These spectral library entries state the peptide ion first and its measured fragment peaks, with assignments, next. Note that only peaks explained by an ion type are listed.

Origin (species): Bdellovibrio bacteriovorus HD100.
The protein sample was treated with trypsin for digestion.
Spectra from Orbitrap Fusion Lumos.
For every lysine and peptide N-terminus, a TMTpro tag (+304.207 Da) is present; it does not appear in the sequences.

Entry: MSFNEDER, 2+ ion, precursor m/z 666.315
175.119, 22 [y1]
244.093, 2 [NE internal]
245.076, 3 [ED internal]
286.151, 3 [y2-H2O]
287.134, 4 [y2-NH3]
304.161, 100 [y2]
305.215, 4 [whole tag]
359.118, 2 [NED internal]
401.178, 1 [y3-H2O]
402.161, 2 [y3-NH3]
408.260, 3 [a1]
419.188, 9 [y3]
436.255, 14 [b1]
505.275, 1 [b2-H2O]
523.286, 13 [b2]
642.360, 3 [a3]
645.246, 2 [y5-NH3]
652.343, 2 [b3-H2O]
662.273, 3 [y5]
670.354, 9 [b3]
784.396, 8 [b4]
809.341, 4 [y6]
885.447, 2 [a5]
896.371, 7 [y7]
913.438, 5 [b5]
1010.459, 1 [b6-H2O]
1011.436, 2 [b6-NH3]
1028.467, 27 [b6]
Confidence in the match: confident, 99%

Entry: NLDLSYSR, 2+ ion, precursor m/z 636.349
245.124, 10 [y2-NH3]
262.150, 4 [y2]
305.213, 6 [whole tag]
391.261, 3 [a1]
408.186, 5 [y3-NH3]
419.257, 13 [b1]
425.213, 5 [y3]
495.219, 5 [y4-NH3]
504.345, 4 [a2]
512.245, 7 [y4]
532.339, 8 [b2]
607.317, 6 [y5-H2O]
625.328, 100 [y5]
627.345, 13 [parent-H2O 2+]
627.832, 4 [parent-NH3 2+]
647.366, 56 [b3]
723.329, 4 [y6-NH3]
740.355, 6 [y6]
760.449, 11 [b4]
829.471, 9 [b5-H2O]
847.481, 19 [b5]
853.439, 7 [y7]
992.529, 4 [b6-H2O]
Confidence in the match: confident, 99%

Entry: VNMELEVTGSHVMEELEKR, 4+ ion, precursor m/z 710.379
243.133, 10 [EL internal]
282.119, 5 [GSH internal]
304.214, 5 [y2 2+]
305.213, 7 [whole tag]
404.282, 12 [b1]
425.277, 7 [y4 2+]
489.798, 6 [y5 2+]
492.269, 6 [y9 3+]
492.604, 7 [y9 3+ 13C]
518.324, 53 [b2]
521.282, 4 [y10 3+]
540.288, 7 [y11 3+]
573.970, 11 [y12 3+]
606.992, 9 [y13 3+]
607.419, 7 [y2]
619.839, 19 [y7 2+]
621.371, 7 [a3]
649.365, 43 [b3]
669.373, 28 [y8 2+]
737.898, 21 [y9 2+]
742.381, 6 [b11-H2O 2+]
750.412, 8 [a4]
778.406, 100 [b4]
781.422, 14 [y10 2+]
809.926, 45 [y11 2+]
851.450, 6 [y12-H2O 2+]
860.450, 67 [y12 2+]
891.490, 25 [b5]
909.984, 29 [y13 2+]
965.505, 7 [y14-H2O 2+]
974.507, 19 [y14 2+]
1020.531, 41 [b6]
1031.052, 6 [y15 2+]
1119.597, 7 [b7]
1220.657, 4 [b8]
1238.670, 14 [y7]
1337.739, 8 [y8]
Confidence in the match: confident, 99%

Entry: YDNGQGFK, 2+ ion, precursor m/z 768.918
305.214, 43 [whole tag]
440.282, 33 [a1]
451.319, 82 [y1]
468.276, 47 [b1]
583.303, 71 [b2]
598.390, 32 [y2]
655.411, 100 [y3]
697.346, 29 [b3]
759.914, 21 [parent-H2O 2+]
760.404, 77 [parent-NH3 2+]
840.490, 49 [y5]
854.427, 30 [a5]
882.427, 62 [b5]
939.444, 44 [b6]
954.530, 86 [y6]
1052.536, 20 [y7-NH3]
1069.551, 33 [y7]
1086.516, 66 [b7]
Confidence in the match: confident, 99%

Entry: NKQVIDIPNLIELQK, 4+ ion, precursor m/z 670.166
212.103, 14 [PN internal]
215.139, 2 [IE-CO internal]
243.132, 2 [IE internal]
281.680, 3 [y2-NH3 2+]
305.214, 7 [whole tag]
325.186, 9 [IPN internal]
426.282, 3 [b2 2+]
438.271, 2 [IPNL internal]
451.320, 37 [y1]
490.314, 15 [b3 2+]
539.847, 17 [b4 2+]
562.355, 10 [y2-NH3]
579.378, 24 [y2]
596.388, 14 [b5 2+]
653.902, 100 [b6 2+]
692.464, 12 [y3]
710.444, 73 [b7 2+]
758.968, 2 [b8 2+]
759.472, 3 [b8 2+ 13C]
803.492, 3 [y4-H2O]
815.992, 38 [b9 2+]
821.505, 18 [y4]
872.531, 9 [b10 2+]
934.590, 4 [y5]
1258.757, 2 [y8]
1306.797, 3 [b6]
1419.882, 3 [b7]
Confidence in the match: confident, 99%

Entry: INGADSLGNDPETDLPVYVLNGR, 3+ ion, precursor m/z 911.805
169.133, 5 [PV-CO internal]
197.128, 6 [PV internal]
199.107, 5 [PE-CO internal]
215.114, 3 [y2-NH3]
227.103, 14 [PE internal]
232.140, 4 [y2]
305.213, 4 [whole tag]
310.139, 3 [PET-H2O internal]
328.150, 8 [PET internal]
342.129, 3 [DPE internal]
346.183, 10 [y3]
360.190, 12 [PVY internal]
390.303, 6 [a1]
418.297, 22 [b1]
443.176, 29 [DPET internal]
459.265, 37 [y4]
532.340, 14 [b2]
556.262, 7 [PETDL internal]
558.335, 16 [y5]
589.362, 11 [b3]
660.398, 17 [b4]
721.396, 23 [y6]
727.891, 3 [y13-H2O 2+]
775.425, 38 [b5]
820.465, 3 [y7]
844.450, 17 [b6-H2O]
862.459, 35 [b6]
900.490, 5 [y8-NH3]
917.518, 100 [y8]
947.550, 7 [a7]
957.534, 6 [b7-H2O]
975.544, 21 [b7]
1030.601, 23 [y9]
1032.563, 9 [b8]
1145.633, 15 [y10]
1146.614, 19 [b9]
1244.611, 6 [b10-NH3]
1246.671, 14 [y11]
1261.634, 31 [b10]
1358.696, 4 [b11]
1375.713, 4 [y12]
1472.769, 27 [y13]
Confidence in the match: confident, 99%